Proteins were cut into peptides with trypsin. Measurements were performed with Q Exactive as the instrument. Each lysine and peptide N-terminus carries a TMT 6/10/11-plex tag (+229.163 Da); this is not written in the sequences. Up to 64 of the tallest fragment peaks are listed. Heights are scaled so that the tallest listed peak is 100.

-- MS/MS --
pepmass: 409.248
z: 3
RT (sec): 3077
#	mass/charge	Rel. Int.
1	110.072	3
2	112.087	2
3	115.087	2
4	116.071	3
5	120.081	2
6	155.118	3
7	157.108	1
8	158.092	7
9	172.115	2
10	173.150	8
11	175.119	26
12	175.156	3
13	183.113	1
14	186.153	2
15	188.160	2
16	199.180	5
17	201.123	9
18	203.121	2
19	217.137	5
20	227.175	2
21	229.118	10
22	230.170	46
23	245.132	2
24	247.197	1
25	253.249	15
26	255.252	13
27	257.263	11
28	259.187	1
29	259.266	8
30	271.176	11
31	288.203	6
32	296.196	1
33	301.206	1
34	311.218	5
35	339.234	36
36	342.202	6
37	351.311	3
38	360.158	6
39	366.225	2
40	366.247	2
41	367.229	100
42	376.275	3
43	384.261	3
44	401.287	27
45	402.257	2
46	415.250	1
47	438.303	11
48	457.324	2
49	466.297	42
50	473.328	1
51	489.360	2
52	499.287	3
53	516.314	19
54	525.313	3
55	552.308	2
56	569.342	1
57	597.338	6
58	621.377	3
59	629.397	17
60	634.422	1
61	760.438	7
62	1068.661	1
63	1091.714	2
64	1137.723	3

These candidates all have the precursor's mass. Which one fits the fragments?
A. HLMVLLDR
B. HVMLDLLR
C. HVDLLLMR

B
Matched b and y ions per candidate: 3 for A, 9 for B and 4 for C.

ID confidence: 0.99
Ions assigned:
| m/z | ion |
|---|---|
| 110.072 | Imm-H |
| 112.087 | Imm-R-NH3 |
| 157.108 | y1-H2O+ |
| 158.092 | y1-NH3+ |
| 175.119 | y1+ |
| 199.180 | LL-CO internal |
| 201.123 | LD-CO internal |
| 217.137 | ML-CO internal |
| 227.175 | LL internal |
| 229.118 | LD internal |
| 230.170 | cleaved tag |
| 245.132 | ML internal |
| 271.176 | y2-NH3+ |
| 288.203 | y2+ |
| 339.234 | a1+ |
| 342.202 | LDL internal |
| 360.158 | MLD internal |
| 367.229 | b1+ |
| 384.261 | y3-NH3+ |
| 401.287 | y3+ |
| 438.303 | a2+ |
| 466.297 | b2+ |
| 499.287 | y4-NH3+ |
| 516.314 | y4+ |
| 569.342 | a3+ |
| 597.338 | b3+ |
| 629.397 | y5+ |
| 760.438 | y6+ |